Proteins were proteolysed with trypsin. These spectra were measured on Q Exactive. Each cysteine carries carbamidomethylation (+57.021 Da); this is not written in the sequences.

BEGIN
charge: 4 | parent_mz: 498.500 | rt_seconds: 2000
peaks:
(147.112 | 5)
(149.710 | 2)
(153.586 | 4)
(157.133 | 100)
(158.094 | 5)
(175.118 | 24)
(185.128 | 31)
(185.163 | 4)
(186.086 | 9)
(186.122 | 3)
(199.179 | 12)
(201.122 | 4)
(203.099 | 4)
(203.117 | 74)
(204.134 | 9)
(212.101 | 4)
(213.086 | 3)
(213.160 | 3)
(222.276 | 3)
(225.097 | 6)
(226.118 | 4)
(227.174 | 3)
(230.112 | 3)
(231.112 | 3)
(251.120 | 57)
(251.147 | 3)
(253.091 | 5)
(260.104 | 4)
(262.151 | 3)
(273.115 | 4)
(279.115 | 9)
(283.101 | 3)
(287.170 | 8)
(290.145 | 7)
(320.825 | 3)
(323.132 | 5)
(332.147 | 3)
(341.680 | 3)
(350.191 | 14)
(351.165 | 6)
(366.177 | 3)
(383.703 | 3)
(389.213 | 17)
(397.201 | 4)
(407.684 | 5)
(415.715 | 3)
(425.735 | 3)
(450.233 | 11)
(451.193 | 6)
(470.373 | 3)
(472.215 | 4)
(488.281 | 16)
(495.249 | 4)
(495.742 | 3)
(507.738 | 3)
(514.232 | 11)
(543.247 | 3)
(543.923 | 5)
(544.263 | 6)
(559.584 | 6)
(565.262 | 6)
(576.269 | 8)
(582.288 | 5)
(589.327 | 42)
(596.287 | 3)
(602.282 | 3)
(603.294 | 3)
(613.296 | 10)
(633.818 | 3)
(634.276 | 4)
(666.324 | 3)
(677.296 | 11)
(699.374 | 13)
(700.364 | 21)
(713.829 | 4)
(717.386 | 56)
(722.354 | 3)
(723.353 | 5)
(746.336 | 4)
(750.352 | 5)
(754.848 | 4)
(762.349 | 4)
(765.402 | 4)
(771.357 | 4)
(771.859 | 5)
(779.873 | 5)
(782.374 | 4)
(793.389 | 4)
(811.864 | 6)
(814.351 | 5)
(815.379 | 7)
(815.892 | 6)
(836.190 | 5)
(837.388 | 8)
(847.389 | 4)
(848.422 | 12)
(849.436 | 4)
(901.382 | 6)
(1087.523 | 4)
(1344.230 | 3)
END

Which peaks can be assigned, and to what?
147.11 → y1
204.13 → y2
351.17 → y3
514.23 → y4
677.30 → y5
814.35 → y6
407.68 → y6^2+
901.38 → y7
451.19 → y7^2+
507.74 → y8^2+
576.27 → y9^2+
754.85 → y12^2+
811.86 → y13^2+
847.39 → y14^2+
565.26 → y14^3+
185.13 → b2
589.33 → b11^2+
186.12 → y2-H2O
287.17 → y3-CH4SO
450.23 → y4-CH4SO
613.30 → y5-CH4SO
750.35 → y6-CH4SO
837.39 → y7-CH4SO
1087.52 → y9-CH4SO
746.34 → y12-NH3^2+
779.87 → y13-CH4SO^2+
157.13 → a2
366.18 → internal DHL
472.22 → internal NNKD

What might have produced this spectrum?
1) ALLANNKDHLSHYYM(ox)GK [99%]

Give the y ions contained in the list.
y1, y2, y3, y4, y5, y6, y7, y8, y9, y12, y13 and y14.

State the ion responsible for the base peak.
m/z 157.133 is assigned as a2, that is, the first 2 residues (AL), charge 1+, minus CO.

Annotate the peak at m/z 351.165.
The peak at m/z 351.165 belongs to y3, i.e. the last 3 residues (MGK), charge 1+.